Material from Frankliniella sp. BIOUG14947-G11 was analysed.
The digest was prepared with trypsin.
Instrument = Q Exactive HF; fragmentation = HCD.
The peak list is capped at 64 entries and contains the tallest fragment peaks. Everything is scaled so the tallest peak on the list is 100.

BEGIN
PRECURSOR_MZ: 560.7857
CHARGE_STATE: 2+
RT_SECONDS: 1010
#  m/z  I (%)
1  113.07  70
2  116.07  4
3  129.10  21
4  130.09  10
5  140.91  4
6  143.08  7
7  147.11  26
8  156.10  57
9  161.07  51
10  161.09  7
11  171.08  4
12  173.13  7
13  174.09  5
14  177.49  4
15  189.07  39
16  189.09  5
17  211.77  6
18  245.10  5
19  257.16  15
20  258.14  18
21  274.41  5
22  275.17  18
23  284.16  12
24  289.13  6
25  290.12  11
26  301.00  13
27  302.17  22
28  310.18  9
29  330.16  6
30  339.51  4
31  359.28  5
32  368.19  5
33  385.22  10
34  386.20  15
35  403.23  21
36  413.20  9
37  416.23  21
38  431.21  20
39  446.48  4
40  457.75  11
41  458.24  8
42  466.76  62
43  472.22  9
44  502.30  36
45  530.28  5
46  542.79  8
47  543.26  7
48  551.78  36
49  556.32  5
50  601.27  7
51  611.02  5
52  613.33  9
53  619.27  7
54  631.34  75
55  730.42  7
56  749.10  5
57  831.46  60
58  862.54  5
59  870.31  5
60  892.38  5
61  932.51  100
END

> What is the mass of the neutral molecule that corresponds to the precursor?
The m/z less the proton mass (1.00728), all multiplied by 2, is 1119.557 Da.

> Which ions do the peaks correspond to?
932.51 [y7]; 631.34 [y5]; 466.76 [y7^2]; 831.46 [y6]; 161.07 [a2]; 189.07 [b2]; 551.78 [prec-H2O^2]; 502.30 [y4]; 147.11 [y1]; 302.17 [int(TK[+72.0211])]; 129.10 [y1-H2O]; 416.23 [y6^2]; 403.23 [y3]; 431.21 [int(TK[+72.0211]E)]; 258.14 [y2-NH3]; 275.17 [y2]; 257.16 [y2-H2O]; 386.20 [y3-NH3]; 284.16 [int(TK[+72.0211]-H2O)]; 290.12 [b3]; 457.75 [y7-H2O^2]; 385.22 [y3-H2O]; 130.09 [y1-NH3]; 613.33 [y5-H2O]; 472.22 [b4-H2O]; 413.20 [int(TK[+72.0211]E-H2O)]; 458.24 [y7-NH3^2]; 601.27 [b5-H2O]; 619.27 [b5]; 330.16 [int(K[+72.0211]E)]; 530.28 [int(TK[+72.0211]EV)]

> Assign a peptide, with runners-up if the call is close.
* GMTK[+72.0211]EVQQK: 90%

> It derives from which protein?
arginine kinase (LOC113213340, A0A9C6WRU5, Frankliniella occidentalis), residues 200 to 208; it is shared, with other genes numbering 1.

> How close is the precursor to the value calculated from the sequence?
Theory gives m/z 560.7870; the error is then -2.3 ppm.

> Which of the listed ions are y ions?
y1, y2, y3, y4, y5, y6 and y7.